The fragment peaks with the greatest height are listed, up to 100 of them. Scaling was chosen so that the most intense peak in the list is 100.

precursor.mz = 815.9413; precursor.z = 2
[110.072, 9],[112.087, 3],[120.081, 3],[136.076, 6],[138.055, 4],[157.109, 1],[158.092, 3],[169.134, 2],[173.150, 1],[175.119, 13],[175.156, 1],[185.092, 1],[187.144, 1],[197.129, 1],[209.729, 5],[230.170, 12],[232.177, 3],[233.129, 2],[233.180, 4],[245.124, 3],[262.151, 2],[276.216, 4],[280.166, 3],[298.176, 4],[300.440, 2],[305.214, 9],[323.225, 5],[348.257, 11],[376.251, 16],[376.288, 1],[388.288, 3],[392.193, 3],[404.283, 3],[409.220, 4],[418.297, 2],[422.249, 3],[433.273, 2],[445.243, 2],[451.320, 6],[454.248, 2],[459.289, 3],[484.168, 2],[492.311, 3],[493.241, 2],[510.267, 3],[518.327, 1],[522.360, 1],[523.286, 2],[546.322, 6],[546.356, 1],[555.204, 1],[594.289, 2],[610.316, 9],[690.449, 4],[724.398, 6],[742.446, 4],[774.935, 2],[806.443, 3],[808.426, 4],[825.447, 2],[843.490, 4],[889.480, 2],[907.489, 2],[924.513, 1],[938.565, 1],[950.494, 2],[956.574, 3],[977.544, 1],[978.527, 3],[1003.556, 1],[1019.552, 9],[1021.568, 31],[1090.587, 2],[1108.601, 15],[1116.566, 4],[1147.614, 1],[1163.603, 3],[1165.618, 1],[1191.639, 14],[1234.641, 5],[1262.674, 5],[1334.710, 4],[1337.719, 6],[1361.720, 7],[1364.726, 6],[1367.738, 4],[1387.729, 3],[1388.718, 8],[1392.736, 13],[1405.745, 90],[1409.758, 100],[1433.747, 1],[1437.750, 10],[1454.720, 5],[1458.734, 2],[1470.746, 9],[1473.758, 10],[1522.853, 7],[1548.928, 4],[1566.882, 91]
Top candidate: [TMTpro]-AM[Oxidation]SPVTITTFSR
Conf.: confident
Runners-up: -
Elemental formula: C65[13C]7H120N16[15N]2O22S
Error: -2.5 ppm
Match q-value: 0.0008
Organism: Homo sapiens
Observed mass: 1629.868 Da
Annotation:
* 175.119 = y1 +R
* 262.151 = y2 +S
* 409.220 = y3 +F
* 510.267 = y4 +T
* 724.398 = y6 +IT
* 825.447 = y7 +T
* 924.513 = y8 +V
* 1021.568 = y9 +P
* 1108.601 = y10 +S
* 376.251 = b1 +[TMTpro]-A
* 523.286 = b2 +M[Oxidation]
* 610.316 = b3 +S
* 806.443 = b5 +PV
* 907.489 = b6 +T
* 157.109 = y1-H2O
* 158.092 = y1-NH3
* 245.124 = y2-NH3
* 392.193 = y3-NH3
* 493.241 = y4-NH3
* 594.289 = y5-NH3
* 808.426 = y7-NH3
* 454.248 = y8-NH3²⁺
* 1003.556 = y9-H2O
* 1090.587 = y10-H2O
* 1191.639 = y11-CH4SO
* 459.289 = b2-CH4SO
* 546.322 = b3-CH4SO
* 742.446 = b5-CH4SO
* 843.490 = b6-CH4SO
* 889.480 = b6-H2O
* 956.574 = b7-CH4SO
* 348.257 = a1
* 280.166 = internal-PVT-H2O
* 298.176 = internal-PVT
* 112.087 = Imm-R-NH3
* 120.081 = Imm-F
* 305.214 = intact tag

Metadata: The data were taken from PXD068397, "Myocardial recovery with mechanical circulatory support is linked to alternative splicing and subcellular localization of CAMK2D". Material from Homo sapiens was analysed. Peptides were generated by digestion with trypsin. Acquired on Q Exactive HF-X. The peak lists were processed by MaxQuant, which moves fragments of known charge to their 1+ m/z.